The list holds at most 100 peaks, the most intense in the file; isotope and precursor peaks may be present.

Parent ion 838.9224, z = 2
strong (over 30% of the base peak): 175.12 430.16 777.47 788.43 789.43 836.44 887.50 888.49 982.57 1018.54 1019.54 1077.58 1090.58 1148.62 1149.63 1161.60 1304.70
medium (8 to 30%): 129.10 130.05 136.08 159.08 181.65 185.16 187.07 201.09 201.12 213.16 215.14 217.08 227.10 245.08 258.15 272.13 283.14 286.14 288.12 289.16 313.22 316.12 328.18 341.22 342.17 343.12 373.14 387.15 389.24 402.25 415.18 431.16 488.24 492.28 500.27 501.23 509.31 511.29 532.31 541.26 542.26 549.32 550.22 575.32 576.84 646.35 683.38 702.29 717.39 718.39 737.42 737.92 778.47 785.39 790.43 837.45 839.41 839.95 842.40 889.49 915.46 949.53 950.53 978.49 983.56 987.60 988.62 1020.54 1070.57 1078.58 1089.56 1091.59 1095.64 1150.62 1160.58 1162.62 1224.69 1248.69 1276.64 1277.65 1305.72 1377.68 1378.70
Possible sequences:
#1 DEQGVAQLTWFLGGR, probability 0.99
Mods: none; Mass error: -0.9 ppm; Explained intensity: 28%; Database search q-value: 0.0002; Protein: NAD-specific glutamate dehydrogenase (gdh, O53203)
Assigned peaks: 175.12 y1; 217.08 a2; 245.08 b2; 289.16 y3; 373.14 b3; 402.25 y4; 430.16 b4; 549.32 y5; 836.44 y7; 837.45 y7 iso1; 949.53 y8; 950.53 y8 iso1; 1077.58 y9; 1078.58 y9 iso1; 1148.62 y10; 1149.63 y10 iso1; 1150.62 y10 iso2; 1304.70 y12
Likely also present: VSITDAAMVAAATLADR [z=2] - 575.32 y5; 646.35 y6; 717.39 y7; 788.43 y8; 887.50 y9; 1018.54 y10

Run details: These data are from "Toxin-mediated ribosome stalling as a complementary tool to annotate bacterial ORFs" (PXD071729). The sample was prepared from Mycobacterium tuberculosis H37Rv. The proteins underwent trypsin digestion. Data were collected on Orbitrap Eclipse.